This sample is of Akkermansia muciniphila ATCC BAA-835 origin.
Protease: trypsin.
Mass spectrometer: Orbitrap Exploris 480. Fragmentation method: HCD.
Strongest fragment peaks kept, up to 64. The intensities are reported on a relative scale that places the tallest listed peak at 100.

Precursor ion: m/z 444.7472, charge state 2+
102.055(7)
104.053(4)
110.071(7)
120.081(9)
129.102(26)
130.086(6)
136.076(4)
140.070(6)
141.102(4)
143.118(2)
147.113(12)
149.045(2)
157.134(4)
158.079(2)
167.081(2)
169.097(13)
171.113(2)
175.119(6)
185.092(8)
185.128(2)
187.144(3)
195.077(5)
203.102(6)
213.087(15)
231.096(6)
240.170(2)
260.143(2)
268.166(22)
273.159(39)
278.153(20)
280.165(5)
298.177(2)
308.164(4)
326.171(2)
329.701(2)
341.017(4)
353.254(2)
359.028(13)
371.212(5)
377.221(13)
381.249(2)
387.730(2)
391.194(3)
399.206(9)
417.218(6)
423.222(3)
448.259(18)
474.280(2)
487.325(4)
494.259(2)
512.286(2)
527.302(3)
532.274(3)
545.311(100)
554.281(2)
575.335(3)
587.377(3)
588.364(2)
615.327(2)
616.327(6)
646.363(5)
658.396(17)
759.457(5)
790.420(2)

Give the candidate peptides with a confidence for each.
ETLPAVMK (0.99)

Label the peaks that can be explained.
| m/z | ion |
|---|---|
| 102.06 | a1 |
| 104.05 | Imm-M |
| 129.10 | y1-H2O |
| 130.09 | y1-NH3 |
| 141.10 | internal PA-CO |
| 143.12 | internal AV-CO |
| 147.11 | y1 |
| 169.10 | internal PA |
| 171.11 | internal AV |
| 203.10 | a2 |
| 213.09 | b2-H2O |
| 231.10 | b2 |
| 260.14 | y2-H2O |
| 268.17 | internal PAV |
| 273.16 | y5²⁺ |
| 278.15 | y2 |
| 326.17 | b3-H2O |
| 329.70 | y6²⁺ |
| 377.22 | y3 |
| 381.25 | internal LPAV |
| 399.21 | internal PAVM |
| 423.22 | b4-H2O |
| 448.26 | y4 |
| 494.26 | b5-H2O |
| 545.31 | y5 |
| 658.40 | y6 |